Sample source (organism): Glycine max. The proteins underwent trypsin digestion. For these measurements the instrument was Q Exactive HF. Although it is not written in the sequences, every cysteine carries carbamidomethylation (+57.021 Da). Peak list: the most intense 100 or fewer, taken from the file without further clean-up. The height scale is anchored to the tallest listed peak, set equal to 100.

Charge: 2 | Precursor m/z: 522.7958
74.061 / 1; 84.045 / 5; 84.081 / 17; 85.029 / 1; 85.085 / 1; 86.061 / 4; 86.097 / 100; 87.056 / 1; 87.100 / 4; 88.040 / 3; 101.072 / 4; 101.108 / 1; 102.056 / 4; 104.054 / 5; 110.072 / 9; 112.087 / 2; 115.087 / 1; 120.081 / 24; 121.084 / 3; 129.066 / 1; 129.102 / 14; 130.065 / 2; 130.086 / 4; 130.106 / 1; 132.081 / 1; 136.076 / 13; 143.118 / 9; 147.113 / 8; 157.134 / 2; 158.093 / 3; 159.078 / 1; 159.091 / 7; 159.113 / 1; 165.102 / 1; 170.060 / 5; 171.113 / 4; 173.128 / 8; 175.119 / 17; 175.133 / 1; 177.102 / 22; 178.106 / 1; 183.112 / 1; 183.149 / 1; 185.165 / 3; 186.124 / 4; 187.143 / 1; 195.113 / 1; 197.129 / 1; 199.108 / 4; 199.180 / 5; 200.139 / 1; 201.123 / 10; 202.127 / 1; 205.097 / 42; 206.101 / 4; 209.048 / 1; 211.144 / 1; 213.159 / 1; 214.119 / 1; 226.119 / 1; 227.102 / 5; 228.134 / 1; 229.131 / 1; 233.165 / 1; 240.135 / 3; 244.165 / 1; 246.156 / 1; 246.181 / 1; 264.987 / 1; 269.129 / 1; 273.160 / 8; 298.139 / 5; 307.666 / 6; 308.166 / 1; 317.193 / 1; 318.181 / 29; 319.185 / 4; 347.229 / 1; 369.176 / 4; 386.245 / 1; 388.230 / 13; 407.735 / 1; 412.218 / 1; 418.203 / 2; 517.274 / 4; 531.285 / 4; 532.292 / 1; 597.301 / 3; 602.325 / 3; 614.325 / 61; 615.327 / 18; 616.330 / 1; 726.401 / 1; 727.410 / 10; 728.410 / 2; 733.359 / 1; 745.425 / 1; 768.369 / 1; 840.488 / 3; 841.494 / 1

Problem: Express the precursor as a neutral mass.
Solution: Take the m/z, subtract 1.00728, multiply what remains by 2, and you get 1043.577 Da.

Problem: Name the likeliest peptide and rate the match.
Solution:
1) GFLLPEAAAR, probability 99%

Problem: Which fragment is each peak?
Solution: 175.119 (y1); 246.156 (y2); 317.193 (y3); 388.230 (y4); 517.274 (y5); 614.325 (y6); 307.666 (y6++); 727.410 (y7); 840.488 (y8); 205.097 (b2); 318.181 (b3); 158.093 (y1-NH3); 229.131 (y2-NH3); 597.301 (y6-NH3); 177.102 (a2); 183.149 (LP-CO internal); 199.108 (PE-CO internal); 211.144 (LP internal); 214.119 (AAA internal); 227.102 (PE internal); 298.139 (PEA internal); 369.176 (PEAA internal); 84.045 (imm. E-H2O); 86.097 (imm. L/I); 102.056 (imm. E); 112.087 (imm. R-NH3); 120.081 (imm. F); 87.100 (imm. L/I iso1); 121.084 (imm. F iso1); 178.106 (a2 iso1); 206.101 (b2 iso1); 308.166 (y6++ iso1); 319.185 (b3 iso1); 615.327 (y6 iso1); 616.330 (y6 iso2); 728.410 (y7 iso1); 841.494 (y8 iso1)

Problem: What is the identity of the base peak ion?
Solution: m/z 86.097 is due to imm. L/I, that is, the immonium ion of leucine or isoleucine.

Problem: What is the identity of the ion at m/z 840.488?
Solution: m/z 840.488: y8, the last 8 residues (LLPEAAAR), charge 1+.

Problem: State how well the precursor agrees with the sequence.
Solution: Using the theoretical m/z of 522.7955, one obtains an error of +0.6 ppm.